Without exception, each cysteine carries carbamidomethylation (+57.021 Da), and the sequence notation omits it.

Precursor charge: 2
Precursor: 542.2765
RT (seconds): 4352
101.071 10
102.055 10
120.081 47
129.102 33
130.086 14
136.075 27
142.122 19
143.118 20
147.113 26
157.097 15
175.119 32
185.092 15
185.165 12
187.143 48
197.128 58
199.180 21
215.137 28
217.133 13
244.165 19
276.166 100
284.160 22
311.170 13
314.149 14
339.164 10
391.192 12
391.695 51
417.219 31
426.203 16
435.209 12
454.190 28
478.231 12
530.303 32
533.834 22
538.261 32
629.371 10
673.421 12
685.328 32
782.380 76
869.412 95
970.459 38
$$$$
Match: ITSPFFDTR (99%)
PTMs: none | Formula: C50H74N12O15 | Calculated mass: 1082.5397 Da | Precursor mass error: -1.1 ppm | Explained intensity: 64% | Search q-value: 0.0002 | Protein's organism: Marchantia polymorpha | Order not fixed by the main ion series: none
Fragment matches:
175.119,y1+
276.166,y2+
391.192,y3+
538.261,y4+
685.328,y5+
782.380,y6+
391.695,y6++
869.412,y7+
435.209,y7++
970.459,y8+
215.137,b2+
426.203,y7-H2O++
197.128,b2-H2O+
284.160,b3-H2O+
187.143,a2+
157.097,int. SP-CO
185.092,int. SP
120.081,imm. F

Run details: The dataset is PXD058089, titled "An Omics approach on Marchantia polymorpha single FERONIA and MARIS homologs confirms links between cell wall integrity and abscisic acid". Sample: Marchantia polymorpha. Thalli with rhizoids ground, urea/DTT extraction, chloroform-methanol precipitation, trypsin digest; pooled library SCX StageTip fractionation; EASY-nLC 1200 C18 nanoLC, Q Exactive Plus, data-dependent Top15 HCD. Sample conditions: run type: fraction series; material: thallus with rhizoids; pooled conditions: Tak-1, Tak-2, Mpfer-1, Mpmri-1; extract: strong cation exchange fractionation; fraction: SCX fraction 6. Digestion protease: trypsin. Precursors were fragmented using HCD; instrument: Q Exactive Plus.